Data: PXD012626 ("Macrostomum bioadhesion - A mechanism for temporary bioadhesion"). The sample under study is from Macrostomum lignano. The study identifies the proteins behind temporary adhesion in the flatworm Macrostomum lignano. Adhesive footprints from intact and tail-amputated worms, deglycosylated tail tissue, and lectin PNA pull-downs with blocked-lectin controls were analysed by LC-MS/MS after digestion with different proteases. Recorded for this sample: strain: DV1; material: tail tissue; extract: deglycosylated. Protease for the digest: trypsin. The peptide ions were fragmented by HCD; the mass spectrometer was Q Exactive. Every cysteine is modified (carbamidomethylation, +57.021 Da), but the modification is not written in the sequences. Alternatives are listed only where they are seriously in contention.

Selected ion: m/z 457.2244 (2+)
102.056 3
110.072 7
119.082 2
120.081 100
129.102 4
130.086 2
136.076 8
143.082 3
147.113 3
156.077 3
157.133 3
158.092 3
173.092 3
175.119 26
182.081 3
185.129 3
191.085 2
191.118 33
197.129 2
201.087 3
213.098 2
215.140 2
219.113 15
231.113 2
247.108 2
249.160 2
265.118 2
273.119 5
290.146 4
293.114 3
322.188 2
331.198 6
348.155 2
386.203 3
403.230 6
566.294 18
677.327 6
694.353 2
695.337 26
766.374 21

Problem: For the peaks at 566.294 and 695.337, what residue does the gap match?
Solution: The residue matching the gap of 129.043 is glutamate (E), residue mass 129.043.

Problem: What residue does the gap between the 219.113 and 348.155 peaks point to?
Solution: A gap of 129.042 fits glutamate (E), residue mass 129.043.

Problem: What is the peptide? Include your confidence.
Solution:
- FAEYIDR, very strong, 99%

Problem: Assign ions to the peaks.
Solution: 120.081: immonium F; 191.118: a2; 695.337: y5; 175.119: y1; 766.374: y6; 566.294: y4; 219.113: b2; 136.076: immonium Y; 403.230: y3; 677.327: y5-H2O; 273.119: y2-NH3; 290.146: y2; 201.087: internal AE; 158.092: y1-NH3; 102.056: immonium E; 386.203: y3-NH3; 293.114: internal EY; 173.092: internal AE-CO; 348.155: b3; 265.118: internal EY-CO

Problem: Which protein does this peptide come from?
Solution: Uncharacterized protein (BOX15_Mlig007013g1, A0A267GFN8), residues 547 to 553 (shared; other genes: 1).

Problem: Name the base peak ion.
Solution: The signal at m/z 120.081 corresponds to immonium F, namely the immonium ion of phenylalanine.

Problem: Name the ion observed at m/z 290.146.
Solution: m/z 290.146 corresponds to y2, i.e. the last 2 residues (DR), charge 1+.

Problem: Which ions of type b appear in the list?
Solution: b2 and b3.